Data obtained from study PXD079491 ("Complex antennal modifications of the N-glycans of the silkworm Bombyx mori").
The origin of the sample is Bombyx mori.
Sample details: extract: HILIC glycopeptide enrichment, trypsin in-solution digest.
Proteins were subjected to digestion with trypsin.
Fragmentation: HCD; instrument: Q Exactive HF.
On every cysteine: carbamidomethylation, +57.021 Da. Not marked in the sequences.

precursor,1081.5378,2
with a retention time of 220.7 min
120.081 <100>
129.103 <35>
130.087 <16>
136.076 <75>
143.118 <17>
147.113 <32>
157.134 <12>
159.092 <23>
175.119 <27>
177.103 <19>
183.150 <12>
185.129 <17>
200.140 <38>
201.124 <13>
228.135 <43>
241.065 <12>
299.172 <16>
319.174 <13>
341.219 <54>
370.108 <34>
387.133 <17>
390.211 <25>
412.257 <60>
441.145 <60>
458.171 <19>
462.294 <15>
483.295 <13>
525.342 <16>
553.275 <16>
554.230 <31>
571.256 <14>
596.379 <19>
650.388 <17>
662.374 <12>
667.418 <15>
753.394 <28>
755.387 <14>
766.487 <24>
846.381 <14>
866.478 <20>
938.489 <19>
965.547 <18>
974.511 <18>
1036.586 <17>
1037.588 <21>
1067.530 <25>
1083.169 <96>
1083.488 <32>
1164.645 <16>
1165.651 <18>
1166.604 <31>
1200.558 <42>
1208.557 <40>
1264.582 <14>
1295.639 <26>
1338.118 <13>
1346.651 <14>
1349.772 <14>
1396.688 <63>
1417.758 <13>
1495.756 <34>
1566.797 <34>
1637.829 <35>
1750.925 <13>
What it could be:
1. IATEDSGAATATVGLWIDAGSR, strong, 90%
Modifications: none
Formula: C92H148N26O34
Monoisotopic mass: 2161.0651 Da
Error: -1.9 ppm
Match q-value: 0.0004
From protein: Mitochondrial-processing peptidase subunit beta (A0A8R2GE06)
Location: 48-69
Organism: Bombyx mori
Order taken from the database: I1-A2, T3-A8, A9-V13, G14-D18, G20-S21
Ions assigned: 175.12 [y1 +R], 319.17 [y3 +GS], 390.21 [y4 +A], 974.51 [y9], 1417.76 [y14], 185.13 [b2 +IA], 157.13 [a2], 159.09 [immonium W]
Likely co-fragmented peptide: MTQIMFETFNSPAMYVAIQAVLSLYASGR/3 at m/z 1080.55, with 553.28 [y5], 753.39 [y7], 866.48 [y8], 965.55 [y9], 1036.59 [y10], 1164.65 [y11]